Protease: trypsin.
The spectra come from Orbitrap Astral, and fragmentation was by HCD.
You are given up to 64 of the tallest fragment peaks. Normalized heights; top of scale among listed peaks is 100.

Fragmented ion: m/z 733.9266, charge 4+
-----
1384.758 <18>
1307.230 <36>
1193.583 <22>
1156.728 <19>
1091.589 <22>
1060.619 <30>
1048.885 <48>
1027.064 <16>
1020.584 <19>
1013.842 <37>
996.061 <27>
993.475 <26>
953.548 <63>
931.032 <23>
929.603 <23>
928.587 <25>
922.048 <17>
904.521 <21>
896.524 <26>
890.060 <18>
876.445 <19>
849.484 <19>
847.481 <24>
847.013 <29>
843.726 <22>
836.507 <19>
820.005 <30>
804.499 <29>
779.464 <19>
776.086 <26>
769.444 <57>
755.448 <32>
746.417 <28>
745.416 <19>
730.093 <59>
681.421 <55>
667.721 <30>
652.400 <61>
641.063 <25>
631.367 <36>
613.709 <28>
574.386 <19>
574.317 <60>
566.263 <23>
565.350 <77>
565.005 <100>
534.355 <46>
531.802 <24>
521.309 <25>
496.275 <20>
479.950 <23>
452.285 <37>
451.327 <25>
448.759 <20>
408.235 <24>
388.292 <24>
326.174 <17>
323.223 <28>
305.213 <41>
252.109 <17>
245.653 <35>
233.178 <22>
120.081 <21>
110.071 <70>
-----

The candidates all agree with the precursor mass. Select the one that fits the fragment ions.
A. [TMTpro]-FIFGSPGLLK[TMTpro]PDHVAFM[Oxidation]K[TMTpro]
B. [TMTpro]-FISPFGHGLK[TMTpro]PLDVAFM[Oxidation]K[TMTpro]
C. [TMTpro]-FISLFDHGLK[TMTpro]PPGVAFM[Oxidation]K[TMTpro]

B, that is, [TMTpro]-FISPFGHGLK[TMTpro]PLDVAFM[Oxidation]K[TMTpro]. Match counts for b and y ions: 6 for A, 11 for B and 6 for C.

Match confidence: near certain
Fragment assignments:
y1	451.327
y3	745.416
y11^2+	922.048
b1	452.285
b3	652.400
b5	896.524
b6	953.548
b8^2+	574.317
b10^2+	847.013
b10^3+	565.005
b15^3+	730.093
y2-64	534.355
y11-64^2+	890.060
int. GHG	252.109
int. PLD	326.174
int. PLDVA	496.275
imm H	110.071
imm F	120.081
whole tag	305.213